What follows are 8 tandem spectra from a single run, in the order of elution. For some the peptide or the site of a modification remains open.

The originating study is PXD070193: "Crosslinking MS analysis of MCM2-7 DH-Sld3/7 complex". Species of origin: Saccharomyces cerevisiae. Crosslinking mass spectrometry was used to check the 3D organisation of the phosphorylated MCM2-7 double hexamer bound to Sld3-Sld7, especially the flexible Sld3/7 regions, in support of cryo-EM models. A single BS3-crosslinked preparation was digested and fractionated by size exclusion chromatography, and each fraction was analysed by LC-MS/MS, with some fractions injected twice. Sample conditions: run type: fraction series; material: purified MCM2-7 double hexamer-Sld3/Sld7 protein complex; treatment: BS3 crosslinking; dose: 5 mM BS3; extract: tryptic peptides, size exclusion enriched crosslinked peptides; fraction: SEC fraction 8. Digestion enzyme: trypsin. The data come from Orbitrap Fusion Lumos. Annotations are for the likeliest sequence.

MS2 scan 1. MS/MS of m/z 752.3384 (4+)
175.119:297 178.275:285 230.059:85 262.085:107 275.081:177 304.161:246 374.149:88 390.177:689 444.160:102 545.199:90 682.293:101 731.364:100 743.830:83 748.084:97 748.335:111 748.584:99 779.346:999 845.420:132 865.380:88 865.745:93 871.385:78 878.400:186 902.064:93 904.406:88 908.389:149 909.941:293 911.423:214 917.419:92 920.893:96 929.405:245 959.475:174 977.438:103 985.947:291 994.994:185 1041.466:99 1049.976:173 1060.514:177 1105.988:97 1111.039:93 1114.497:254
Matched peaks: y6 779.346 | y6^2+ 390.177 | y1 175.119 | y15^2+ 909.941 | b17^2+ 985.947 | b19^2+ 1114.497 | y2 304.161 | b16^2+ 929.405 | y23^3+ 911.423 | y22^3+ 878.400 | y17^2+ 994.994 | y18^2+ 1060.514 | b2 275.081 | y16^2+ 959.475 | b18^2+ 1049.976 | y7 908.389 | y14^2+ 845.420 | precursor-NH3^4+ iso1 748.335 | b17-NH3^2+ 977.438 | b7^2+ 444.160 | y5 682.293 | y12^2+ 731.364 | precursor-NH3^4+ iso2 748.584 | b18-NH3^2+ 1041.466 | precursor-NH3^4+ 748.084 | b19-NH3^2+ 1105.988 | b16-NH3^2+ 920.893 | y19^2+ 1111.039 | b9^2+ 545.199 | b3 374.149
Likeliest peptide: C(cam)NVC(cam)DHTMAVEIDRGVIQEPARC(triox)ER
Chance of being right: 85%
Could also be: -
Theoretical neutral mass: 3005.3212 Da; Share of listed intensity explained: 85%; Backbone bonds with an ion: 16 of 24; Protein: DNA replication licensing factor MCM4 (MCM4, P30665); Measured neutral mass: 3005.324 Da

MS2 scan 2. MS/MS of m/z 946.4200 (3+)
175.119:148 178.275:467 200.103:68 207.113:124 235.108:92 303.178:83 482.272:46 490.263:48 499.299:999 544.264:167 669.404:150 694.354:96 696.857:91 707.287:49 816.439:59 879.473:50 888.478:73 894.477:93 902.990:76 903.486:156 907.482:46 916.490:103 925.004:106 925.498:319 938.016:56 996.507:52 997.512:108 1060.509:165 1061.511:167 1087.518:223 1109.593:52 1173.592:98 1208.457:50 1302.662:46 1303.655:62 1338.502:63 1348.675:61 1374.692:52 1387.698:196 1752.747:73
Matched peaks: y4 499.299 | y9 iso1 1061.511 | y9 1060.509 | y6 669.404 | y1 175.119 | a2 207.113 | y10 1173.592 | b2 235.108 | y2 303.178 | int GAA 200.103 | y7 816.439 | y10-CH4SO 1109.593 | y9-CH4SO 996.507 | b10 1208.457 | b6 707.287 | y4-NH3 482.272
Likeliest peptide: AYIDDEDEEQEGAAQLDEM(ox)GLPVQR
Chance of being right: 90%
Could also be: -
Theoretical neutral mass: 2836.2345 Da; Share of listed intensity explained: 46%; Backbone bonds with an ion: 10 of 24; Protein: DNA replication licensing factor MCM2 (MCM2, P29469); Measured neutral mass: 2836.238 Da

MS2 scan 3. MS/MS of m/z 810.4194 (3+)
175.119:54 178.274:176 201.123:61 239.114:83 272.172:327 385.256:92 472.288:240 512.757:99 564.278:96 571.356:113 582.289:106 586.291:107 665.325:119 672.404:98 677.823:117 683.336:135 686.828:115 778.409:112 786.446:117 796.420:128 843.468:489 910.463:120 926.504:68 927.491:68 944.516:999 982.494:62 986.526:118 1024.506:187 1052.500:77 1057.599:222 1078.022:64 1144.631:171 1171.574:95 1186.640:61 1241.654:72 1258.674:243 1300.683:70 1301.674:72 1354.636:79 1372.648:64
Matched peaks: none
Likeliest peptide: unidentified
Measured neutral mass: 2428.236 Da

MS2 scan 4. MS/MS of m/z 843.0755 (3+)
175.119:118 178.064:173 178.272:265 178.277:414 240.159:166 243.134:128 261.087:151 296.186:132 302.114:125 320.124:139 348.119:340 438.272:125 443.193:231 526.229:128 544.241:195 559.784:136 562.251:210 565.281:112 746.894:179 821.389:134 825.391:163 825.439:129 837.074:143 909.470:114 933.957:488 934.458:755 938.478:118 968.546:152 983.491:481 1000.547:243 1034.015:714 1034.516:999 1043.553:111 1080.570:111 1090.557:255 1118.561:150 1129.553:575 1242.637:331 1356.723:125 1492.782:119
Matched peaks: y17^2+ iso1 1034.516 | y15^2+ iso1 934.458 | y17^2+ 1034.015 | y9 1129.553 | y15^2+ 933.957 | y16^2+ 983.491 | b3 348.119 | y10 1242.637 | y18^2+ 1090.557 | b4-H2O 443.193 | b5 562.251 | b5-H2O 544.241 | y12^2+ 746.894 | b2 261.087 | precursor-H2O^3+ 837.074 | a3 320.124 | y3 438.272 | y12 1492.782 | y7 909.470 | y9^2+ 565.281
Likeliest peptide: N(-nh3)YSLTVNMEHLIGYNEDIYKK
Chance of being right: 75%
Could also be: -
Measured neutral mass: 2526.205 Da

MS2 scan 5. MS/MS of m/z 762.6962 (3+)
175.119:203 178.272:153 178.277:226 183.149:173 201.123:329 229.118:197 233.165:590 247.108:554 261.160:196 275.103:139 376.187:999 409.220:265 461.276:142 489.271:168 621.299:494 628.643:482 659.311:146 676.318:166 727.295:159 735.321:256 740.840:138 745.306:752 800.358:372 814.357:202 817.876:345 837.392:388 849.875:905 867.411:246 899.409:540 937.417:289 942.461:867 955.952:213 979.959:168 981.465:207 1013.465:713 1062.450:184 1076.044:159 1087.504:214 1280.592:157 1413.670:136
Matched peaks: b3 376.187 | y14^2+ 849.875 | y17^2+ 1013.465 | a2 233.165 | y15^2+ 899.409 | y5 621.299 | y14-CH4SO^2+ 817.876 | int DL-CO 201.123 | y7 937.417 | y3 409.220 | y15-CH4SO^2+ 867.411 | y16^2+ 955.952 | y17-CH4SO^2+ 981.465 | y1 175.119 | y13^2+ 814.357 | int DL 229.118 | b2 261.160 | b4 489.271 | y11^2+ 676.318 | y10 1280.592 | a4 461.276 | y12^2+ 740.840
Likeliest peptide: IFDLVAM(ox)EATELH(ox)YPDYAR
Chance of being right: 20%
Could also be: IFDLVAM(ox)EATELHYP(ox)DYAR (5%)
Localization is not certain.
Measured neutral mass: 2285.067 Da

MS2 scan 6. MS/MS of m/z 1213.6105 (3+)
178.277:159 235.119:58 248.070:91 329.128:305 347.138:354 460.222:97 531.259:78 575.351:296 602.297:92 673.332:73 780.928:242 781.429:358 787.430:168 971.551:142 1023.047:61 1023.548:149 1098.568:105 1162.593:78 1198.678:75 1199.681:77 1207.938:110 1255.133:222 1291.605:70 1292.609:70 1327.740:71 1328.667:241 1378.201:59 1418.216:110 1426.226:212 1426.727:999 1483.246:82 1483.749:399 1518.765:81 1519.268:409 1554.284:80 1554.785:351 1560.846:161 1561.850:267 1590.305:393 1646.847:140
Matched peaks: y25^2+ 1426.727 | y27^2+ 1519.268 | y26^2+ 1483.749 | y29^2+ 1590.305 | y14^2+ iso1 781.429 | b3 347.138 | y28^2+ 1554.785 | b3-H2O 329.128 | y5 575.351 | y14 iso1 1561.850 | y14^2+ 780.928 | y23^2+ 1328.667 | y22^2+ 1255.133 | y7 787.430 | y14 1560.846 | y18^2+ 1023.548 | y9 971.551 | y30^2+ 1646.847 | y25-NH3^2+ 1418.216 | precursor-NH3^3+ 1207.938 | b4 460.222 | b6 602.297 | b2 248.070 | y20^2+ 1162.593 | b5 531.259 | y11 iso1 1199.681 | y11 1198.678 | b7 673.332 | y24^2+ 1378.201 | int PH 235.119
Likeliest peptide: C(cam)SVIAAANPVFGQYDVN(deam)RDPHQNIALPDSLLSR
Chance of being right: 60%
Could also be: C(cam)SVIAAANPVFGQ(deam)YDVNRDPHQNIALPDSLLSR (20%); C(cam)SVIAAANPVFGQYDVNRDPHQ(deam)NIALPDSLLSR (15%)
Localization is not certain.
Protein: DNA replication licensing factor MCM3 (MCM3, P24279); Measured neutral mass: 3637.810 Da

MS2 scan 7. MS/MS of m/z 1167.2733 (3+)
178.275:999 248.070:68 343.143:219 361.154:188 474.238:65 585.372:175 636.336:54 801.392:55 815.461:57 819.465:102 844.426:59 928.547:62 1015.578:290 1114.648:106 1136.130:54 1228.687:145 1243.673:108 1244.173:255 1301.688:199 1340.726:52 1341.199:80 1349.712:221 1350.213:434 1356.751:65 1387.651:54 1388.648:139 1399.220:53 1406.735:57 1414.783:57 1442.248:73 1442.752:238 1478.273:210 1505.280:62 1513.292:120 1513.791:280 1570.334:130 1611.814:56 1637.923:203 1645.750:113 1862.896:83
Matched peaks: y25^2+ iso1 1350.213 | y9 1015.578 | y29^2+ iso1 1513.791 | y23^2+ iso1 1244.173 | y27^2+ iso1 1442.752 | y25^2+ 1349.712 | b3-H2O 343.143 | y15 1637.923 | b3 361.154 | y5 585.372 | y11 1228.687 | y29^2+ 1513.292 | y23^2+ 1243.673 | y10 1114.648 | y15^2+ 819.465 | y25-NH3^2+ 1341.199 | y27^2+ 1442.248 | b2 248.070 | b4 474.238 | y12 1356.751 | y8 928.547 | y7 815.461 | y26^2+ 1406.735 | b8 801.392
Likeliest peptide: C(cam)SIIAAANPN(deam)GGRYNSTLPLAQNVSLTEPILSR picked at isotope +1
Chance of being right: 80%
Could also be: C(cam)SIIAAANPNGGRYN(deam)STLPLAQNVSLTEPILSR picked at isotope +1 (5%)
Protein: DNA replication licensing factor MCM2 (MCM2, P29469); Measured neutral mass: 3498.798 Da (M+1 peak)

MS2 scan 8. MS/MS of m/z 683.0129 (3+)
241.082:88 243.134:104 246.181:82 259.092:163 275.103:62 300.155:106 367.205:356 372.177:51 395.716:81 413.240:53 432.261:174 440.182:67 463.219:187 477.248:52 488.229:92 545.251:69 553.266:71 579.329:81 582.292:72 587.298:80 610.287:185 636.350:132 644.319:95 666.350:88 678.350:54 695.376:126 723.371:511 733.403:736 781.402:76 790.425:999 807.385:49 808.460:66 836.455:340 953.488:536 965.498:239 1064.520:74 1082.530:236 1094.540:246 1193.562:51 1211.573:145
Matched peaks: y7 790.425 | y6 733.403 | y8 953.488 | b5 723.371 | y6^2+ 367.205 | b6 836.455 | b8 1094.540 | b7 965.498 | y9 1082.530 | b3 463.219 | b4 610.287 | y3 432.261 | int EE 259.092 | y10 1211.573 | y5 636.350 | a5 695.376 | b2 300.155 | int LE 243.134 | int PGFW 488.229 | int EE-H2O 241.082 | y2 246.181 | y4 579.329 | y7^2+ 395.716 | int PGFWV 587.298 | y9-H2O 1064.520 | a4 582.292 | int EYFL 553.266 | int EYF 440.182 | a6 808.460 | y8^2+ 477.248 | y10-H2O 1193.562 | int LEE 372.177
Likeliest peptide: K(ac)EYFLLEEYGPGFWVK
Chance of being right: 75%
Could also be: (ac)-KEYFLLEEYGPGFWVK (10%)
Localization is not certain.
Protein: DNA replication regulator SLD3 (SLD3, P53135); Measured neutral mass: 2046.017 Da